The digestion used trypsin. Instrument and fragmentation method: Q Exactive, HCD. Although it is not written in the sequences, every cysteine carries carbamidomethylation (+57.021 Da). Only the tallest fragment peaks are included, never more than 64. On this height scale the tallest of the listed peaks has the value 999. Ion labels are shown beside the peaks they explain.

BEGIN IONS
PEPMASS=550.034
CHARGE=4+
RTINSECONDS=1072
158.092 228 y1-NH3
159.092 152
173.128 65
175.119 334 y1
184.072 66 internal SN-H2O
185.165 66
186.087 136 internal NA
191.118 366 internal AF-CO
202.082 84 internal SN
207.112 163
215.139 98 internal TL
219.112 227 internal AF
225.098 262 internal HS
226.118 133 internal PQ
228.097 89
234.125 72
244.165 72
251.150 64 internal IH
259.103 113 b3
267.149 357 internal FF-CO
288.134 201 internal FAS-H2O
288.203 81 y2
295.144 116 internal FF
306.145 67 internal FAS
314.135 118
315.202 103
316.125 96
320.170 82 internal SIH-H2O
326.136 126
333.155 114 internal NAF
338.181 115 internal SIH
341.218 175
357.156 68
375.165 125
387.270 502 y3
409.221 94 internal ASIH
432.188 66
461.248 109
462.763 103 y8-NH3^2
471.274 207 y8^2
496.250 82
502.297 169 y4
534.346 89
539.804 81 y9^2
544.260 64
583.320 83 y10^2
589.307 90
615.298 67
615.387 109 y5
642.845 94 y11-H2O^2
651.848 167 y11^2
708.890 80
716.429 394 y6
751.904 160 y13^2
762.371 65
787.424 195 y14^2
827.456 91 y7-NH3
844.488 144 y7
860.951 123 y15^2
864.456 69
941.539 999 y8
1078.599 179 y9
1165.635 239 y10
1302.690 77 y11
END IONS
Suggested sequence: GSNAFFASIHSHPQTLDVLR
Estimated probability: 99%
Alternative assignments: n/a
Formula: C98H149N29O29 | Bond coverage: 15 of 19 | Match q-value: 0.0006 | Precursor neutral mass: 2196.107 Da | Order not fixed by the main ion series: G1-N3, A4-F5, S8-I9